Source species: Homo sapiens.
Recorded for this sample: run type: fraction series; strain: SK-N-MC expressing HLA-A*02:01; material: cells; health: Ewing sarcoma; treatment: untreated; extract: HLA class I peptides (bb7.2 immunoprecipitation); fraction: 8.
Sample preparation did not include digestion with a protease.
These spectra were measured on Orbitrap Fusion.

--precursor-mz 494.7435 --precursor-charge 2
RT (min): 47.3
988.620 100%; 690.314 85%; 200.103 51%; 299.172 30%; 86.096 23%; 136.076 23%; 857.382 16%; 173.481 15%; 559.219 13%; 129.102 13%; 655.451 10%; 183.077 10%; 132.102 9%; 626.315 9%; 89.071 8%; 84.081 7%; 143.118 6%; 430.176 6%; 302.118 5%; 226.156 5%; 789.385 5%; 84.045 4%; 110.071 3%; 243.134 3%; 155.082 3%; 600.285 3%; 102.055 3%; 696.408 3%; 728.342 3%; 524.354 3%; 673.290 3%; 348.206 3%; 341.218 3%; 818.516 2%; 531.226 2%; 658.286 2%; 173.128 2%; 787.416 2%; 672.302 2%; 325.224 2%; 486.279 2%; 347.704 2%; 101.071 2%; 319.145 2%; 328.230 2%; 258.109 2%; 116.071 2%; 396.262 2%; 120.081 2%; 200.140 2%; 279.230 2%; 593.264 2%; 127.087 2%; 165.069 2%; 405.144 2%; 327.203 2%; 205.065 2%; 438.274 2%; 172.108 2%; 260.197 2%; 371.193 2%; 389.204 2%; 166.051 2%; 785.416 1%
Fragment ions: {"y1 +I": 132.102, "y3 +QE": 389.204, "y5 +GM[Oxidation]": 593.264, "y6 +P": 690.314, "y7 +V": 789.385, "b2 +AQ": 200.103, "b3 +V": 299.172, "b6 +PGM[Oxidation]": 600.285, "b7 +Q": 728.342, "b8 +E": 857.382, "y2-H2O": 243.134, "y3-H2O": 371.193, "y6-CH4SO": 626.315, "y6-H2O": 672.302, "y6-NH3": 673.290, "b2-NH3": 183.077, "a2": 172.108, "PG-CO internal": 127.087, "PG internal": 155.082, "GM[Oxidation] internal": 205.065, "QE internal": 258.109, "PGM[Oxidation] internal": 302.118, "M[Oxidation]QE internal": 405.144, "PGM[Oxidation]Q internal": 430.176, "PGM[Oxidation]QE internal": 559.219, "E-H2O immonium": 84.045, "L/I immonium": 86.096, "Q immonium": 101.071, "E immonium": 102.055}
Match: AQVPGM[Oxidation]QEI (0.99)
Modified residues: oxidation on M6; Explained intensity: 55%; Source protein: Mannose-1-phosphate guanylyltransferase regulatory subunit alpha (GMPPA, Q96IJ6); Location: 45-53; Organism: Homo sapiens; Measured neutral mass: 987.472 Da